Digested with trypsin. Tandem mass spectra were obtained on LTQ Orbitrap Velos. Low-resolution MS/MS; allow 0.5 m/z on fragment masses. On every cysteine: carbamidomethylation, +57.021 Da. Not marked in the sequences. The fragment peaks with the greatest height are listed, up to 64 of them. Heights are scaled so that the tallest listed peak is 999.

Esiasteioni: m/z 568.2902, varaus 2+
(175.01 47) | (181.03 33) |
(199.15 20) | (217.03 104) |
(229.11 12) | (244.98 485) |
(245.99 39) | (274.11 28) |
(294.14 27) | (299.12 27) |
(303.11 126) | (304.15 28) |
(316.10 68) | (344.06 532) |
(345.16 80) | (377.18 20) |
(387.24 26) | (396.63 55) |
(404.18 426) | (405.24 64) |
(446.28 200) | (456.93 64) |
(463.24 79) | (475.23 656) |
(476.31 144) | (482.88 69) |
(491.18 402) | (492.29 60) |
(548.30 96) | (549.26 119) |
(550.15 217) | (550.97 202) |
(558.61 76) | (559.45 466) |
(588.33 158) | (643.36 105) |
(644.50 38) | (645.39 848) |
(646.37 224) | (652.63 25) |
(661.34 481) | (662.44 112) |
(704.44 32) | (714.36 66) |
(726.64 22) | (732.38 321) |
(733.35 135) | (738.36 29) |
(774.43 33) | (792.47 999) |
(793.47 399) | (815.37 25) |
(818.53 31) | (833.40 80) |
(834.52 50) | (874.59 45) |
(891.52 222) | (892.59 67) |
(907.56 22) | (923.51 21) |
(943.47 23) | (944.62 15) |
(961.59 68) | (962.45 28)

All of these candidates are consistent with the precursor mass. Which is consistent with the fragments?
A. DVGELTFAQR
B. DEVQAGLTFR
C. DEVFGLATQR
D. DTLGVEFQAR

The answer is DEVFGLATQR, option C. Number of matched b and y ions: 4 for A, 8 for B, 18 for C and 6 for D.

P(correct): 0.99
What each peak is: 792.47 is y7 | 645.39 is y6 | 475.23 is y4 | 344.06 is b3 | 244.98 is b2 | 661.34 is b6 | 559.45 is parent-18^2+ | 404.18 is y3 | 491.18 is b4 | 793.47 is y7 isotope | 732.38 is b7 | 646.37 is y6 isotope | 891.52 is y8 | 446.28 is y8^2+ | 588.33 is y5 | 476.31 is y4 isotope | 733.35 is b7 isotope | 303.11 is y2 | 662.44 is b6 isotope | 643.36 is b6-18 | 217.03 is a2 | 548.30 is b5 | 833.40 is b8 | 463.24 is a4 | 961.59 is b9 | 316.10 is a3 | 892.59 is y8 isotope | 714.36 is b7-18 | 405.24 is y3 isotope | 492.29 is b4 isotope | 834.52 is b8 isotope | 175.01 is y1 | 644.50 is b6-18 isotope | 774.43 is y7-18 | 962.45 is b9 isotope | 387.24 is y3-17 | 815.37 is b8-18 | 943.47 is b9-18 | 944.62 is b9-18 isotope